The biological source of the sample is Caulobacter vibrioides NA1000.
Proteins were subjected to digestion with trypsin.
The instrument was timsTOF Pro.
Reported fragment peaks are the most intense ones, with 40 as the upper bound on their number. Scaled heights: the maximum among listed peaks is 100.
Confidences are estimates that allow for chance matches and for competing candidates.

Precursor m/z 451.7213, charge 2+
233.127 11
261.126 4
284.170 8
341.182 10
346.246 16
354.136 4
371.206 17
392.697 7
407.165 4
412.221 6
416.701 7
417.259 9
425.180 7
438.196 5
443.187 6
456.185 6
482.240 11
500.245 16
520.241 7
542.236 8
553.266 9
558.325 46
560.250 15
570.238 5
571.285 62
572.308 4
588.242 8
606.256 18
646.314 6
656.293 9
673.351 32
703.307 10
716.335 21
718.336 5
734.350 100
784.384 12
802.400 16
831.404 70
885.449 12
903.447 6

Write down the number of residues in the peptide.
Residues: 8.

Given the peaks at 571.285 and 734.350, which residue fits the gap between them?
The separation is 163.065, consistent with tyrosine (Y) at residue mass 163.063.

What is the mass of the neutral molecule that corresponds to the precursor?
901.428 Da, calculated as (m/z − 1.00728) × 2.

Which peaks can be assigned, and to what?
233.127 [internal PY-CO]; 261.126 [internal PY]; 284.170 [y2]; 371.206 [y3]; 425.180 [internal AESH]; 482.240 [y4-H2O]; 500.245 [y4]; 571.285 [y5]; 716.335 [y6-H2O]; 734.350 [y6]; 831.404 [y7]

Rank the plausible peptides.
1) APYAESHK 0.99
Looks chimeric with: VEDPDKAK (2+, m/z 451.23): 346.246 [y3]; 558.325 [y5]; 673.351 [y6]; 802.400 [y7]